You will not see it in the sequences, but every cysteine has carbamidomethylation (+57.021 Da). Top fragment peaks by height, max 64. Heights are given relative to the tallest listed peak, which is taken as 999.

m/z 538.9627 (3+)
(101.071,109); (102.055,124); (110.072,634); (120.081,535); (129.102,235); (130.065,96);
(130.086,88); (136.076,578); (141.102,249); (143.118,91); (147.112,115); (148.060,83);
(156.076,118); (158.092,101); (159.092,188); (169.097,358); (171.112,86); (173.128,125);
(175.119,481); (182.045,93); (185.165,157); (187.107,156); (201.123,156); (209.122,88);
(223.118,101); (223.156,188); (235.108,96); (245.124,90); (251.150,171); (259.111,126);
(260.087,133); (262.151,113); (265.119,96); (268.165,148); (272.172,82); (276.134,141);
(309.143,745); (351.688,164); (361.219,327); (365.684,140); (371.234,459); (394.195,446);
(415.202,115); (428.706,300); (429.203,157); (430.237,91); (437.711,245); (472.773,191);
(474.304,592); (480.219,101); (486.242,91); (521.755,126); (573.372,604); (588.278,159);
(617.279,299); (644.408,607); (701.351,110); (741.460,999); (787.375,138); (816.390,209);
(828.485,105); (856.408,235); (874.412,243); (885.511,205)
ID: HIGHGDLGSPAVLVSR
Probability: 0.99
Modified residues: none | Chemical formula: C70H115N23O21 | Precursor error: +1.5 ppm | Explained intensity: 66% | Cleavages seen: 12 of 15 | Protein: GDH/6PGL endoplasmic bifunctional protein (H6PD, O95479) | Taxon: Homo sapiens | Measured neutral mass: 1613.866 Da
Annotated peaks: 110.072 [immonium H] | 141.102 [PA-CO internal] | 143.118 [IG-CO internal] | 158.092 [y1-NH3] | 169.097 [PA internal] | 171.112 [IG internal] | 175.119 [y1] | 187.107 [VS internal] | 223.118 [b4²⁺] | 223.156 [a2] | 245.124 [y2-NH3] | 251.150 [b2] | 262.151 [y2] | 268.165 [PAV internal] | 309.143 [b6²⁺] | 361.219 [y3] | 365.684 [b7²⁺] | 371.234 [y7²⁺] | 394.195 [b8²⁺] | 428.706 [b9-H2O²⁺] | 437.711 [b9²⁺] | 474.304 [y4] | 486.242 [b10²⁺] | 521.755 [b11²⁺] | 573.372 [y5] | 617.279 [b6] | 644.408 [y6] | 741.460 [y7] | 828.485 [y8] | 856.408 [b9-H2O] | 874.412 [b9] | 885.511 [y9]

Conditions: Source species: Homo sapiens. Conditions of this sample: method: Q Exactive, LC-MS/MS. The technique used to fragment the peptides was HCD.